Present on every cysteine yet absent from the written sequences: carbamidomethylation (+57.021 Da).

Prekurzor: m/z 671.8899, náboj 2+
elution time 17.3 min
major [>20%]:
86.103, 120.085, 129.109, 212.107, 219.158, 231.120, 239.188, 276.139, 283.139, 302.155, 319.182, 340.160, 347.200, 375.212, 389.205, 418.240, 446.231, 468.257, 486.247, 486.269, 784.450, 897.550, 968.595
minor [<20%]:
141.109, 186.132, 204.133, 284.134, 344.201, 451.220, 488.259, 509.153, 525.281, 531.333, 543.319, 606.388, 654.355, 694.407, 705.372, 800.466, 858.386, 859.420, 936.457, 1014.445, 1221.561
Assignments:
mz,ion
204.133,y2
276.139,b3
283.139,int(PNA)
340.160,int(PNAG)
375.212,b4
389.205,y4
418.240,a5
446.231,b5
486.269,y5
654.355,y7-NH3
784.450,y8
897.550,y9
968.595,y10
Candidate: AGFVALIGKPNAGK (high)
Theoretical neutral mass: 1341.7769 Da; Error: -8.6 ppm; Explained intensity: 45%; Protein's organism: Helicobacter pylori

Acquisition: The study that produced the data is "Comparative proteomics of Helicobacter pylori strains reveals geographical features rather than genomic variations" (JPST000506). Sample details: organism: Helicobacter pylori. The peptides come from proteins digested with trypsin.